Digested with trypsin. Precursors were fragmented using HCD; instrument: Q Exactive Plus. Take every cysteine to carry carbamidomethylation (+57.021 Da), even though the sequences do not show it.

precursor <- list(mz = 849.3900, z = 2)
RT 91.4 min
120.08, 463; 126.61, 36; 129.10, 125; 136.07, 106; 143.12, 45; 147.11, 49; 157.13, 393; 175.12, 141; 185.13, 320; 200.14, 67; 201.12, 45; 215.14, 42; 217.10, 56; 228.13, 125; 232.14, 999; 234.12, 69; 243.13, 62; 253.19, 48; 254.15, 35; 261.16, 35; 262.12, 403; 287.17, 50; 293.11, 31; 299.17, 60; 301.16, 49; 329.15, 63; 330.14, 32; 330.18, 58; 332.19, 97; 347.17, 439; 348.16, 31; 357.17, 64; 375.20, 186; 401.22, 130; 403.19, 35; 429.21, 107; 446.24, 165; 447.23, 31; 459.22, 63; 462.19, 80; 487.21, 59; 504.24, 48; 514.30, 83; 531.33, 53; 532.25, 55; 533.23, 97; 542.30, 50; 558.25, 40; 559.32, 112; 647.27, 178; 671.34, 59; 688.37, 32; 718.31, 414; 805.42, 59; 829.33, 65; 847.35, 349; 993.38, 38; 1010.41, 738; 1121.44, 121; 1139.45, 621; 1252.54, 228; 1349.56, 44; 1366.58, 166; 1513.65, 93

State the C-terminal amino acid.
R, arginine.

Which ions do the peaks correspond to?
175.12 = y1 | 232.14 = y2 | 347.17 = y3 | 462.19 = y4 | 533.23 = y5 | 647.27 = y6 | 718.31 = y7 | 847.35 = y8 | 1010.41 = y9 | 1139.45 = y10 | 1252.54 = y11 | 1366.58 = y12 | 1513.65 = y13 | 185.13 = b2 | 332.19 = b3 | 446.24 = b4 | 559.32 = b5 | 688.37 = b6 | 329.15 = y3-H2O | 330.14 = y3-NH3 | 829.33 = y8-H2O | 993.38 = y9-NH3 | 1121.44 = y10-H2O | 1349.56 = y12-NH3 | 429.21 = b4-NH3 | 542.30 = b5-NH3 | 671.34 = b6-NH3 | 157.13 = a2 | 531.33 = a5 | 200.14 = internal NL-CO | 215.14 = internal LE-CO | 228.13 = internal NL | 234.12 = internal FN-CO | 243.13 = internal LE | 261.16 = internal IF | 262.12 = internal FN | 293.11 = internal EY | 357.17 = internal NLE | 375.20 = internal IFN | 504.24 = internal FNLE | 120.08 = imm(F) | 136.07 = imm(Y)

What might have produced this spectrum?
AIFNLEYEANADN[+0.9840]GR, very strong

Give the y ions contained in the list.
y1, y2, y3, y4, y5, y6, y7, y8, y9, y10, y11, y12 and y13.

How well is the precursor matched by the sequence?
The theoretical m/z is 849.3919, which gives an error of -2.3 ppm.

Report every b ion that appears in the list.
b2, b3, b4, b5 and b6.

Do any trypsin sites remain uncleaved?
Missed cleavages: none.